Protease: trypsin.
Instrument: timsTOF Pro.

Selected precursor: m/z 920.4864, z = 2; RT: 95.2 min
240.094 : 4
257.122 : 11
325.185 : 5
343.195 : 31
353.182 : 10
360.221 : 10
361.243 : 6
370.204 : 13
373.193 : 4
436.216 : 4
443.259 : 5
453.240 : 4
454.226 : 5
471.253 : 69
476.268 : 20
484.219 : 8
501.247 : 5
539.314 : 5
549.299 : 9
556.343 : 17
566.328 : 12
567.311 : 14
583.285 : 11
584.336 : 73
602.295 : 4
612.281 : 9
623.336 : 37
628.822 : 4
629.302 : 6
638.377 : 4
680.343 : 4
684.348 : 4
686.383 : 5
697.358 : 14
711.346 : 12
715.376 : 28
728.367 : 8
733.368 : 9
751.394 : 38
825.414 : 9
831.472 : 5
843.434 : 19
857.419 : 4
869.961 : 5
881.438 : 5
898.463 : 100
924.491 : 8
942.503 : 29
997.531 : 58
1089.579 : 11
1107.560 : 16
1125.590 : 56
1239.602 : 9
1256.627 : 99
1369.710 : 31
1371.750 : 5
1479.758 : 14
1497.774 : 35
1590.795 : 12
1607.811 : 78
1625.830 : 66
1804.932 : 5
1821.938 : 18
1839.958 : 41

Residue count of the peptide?
Its length is 15 residues.

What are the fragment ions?
int QQ	257.122
b(3)-H2O	325.185
b(3)	343.195
y(3)	361.243
int LQQ	370.204
a(4)	443.259
b(4)-H2O	453.240
b(4)-NH3	454.226
b(4)	471.253
y(4)	476.268
int QQIM	501.247
a(5)	556.343
b(5)-H2O	566.328
b(5)-NH3	567.311
b(5)	584.336
y(5)	623.336
y(10)++	628.822
b(6)	715.376
y(6)	751.394
b(7)	843.434
y(14)++	869.961
y(7)-NH3	881.438
y(7)	898.463
b(8)-H2O	924.491
b(8)	942.503
y(8)	997.531
b(9)	1089.579
y(9)	1125.590
y(10)-NH3	1239.602
y(10)	1256.627
y(11)	1369.710
y(12)-H2O	1479.758
y(12)	1497.774
y(13)-H2O	1607.811
y(13)	1625.830
parent	1839.958

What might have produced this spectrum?
TLQQIMQVFQFDTIK (confidence 0.99)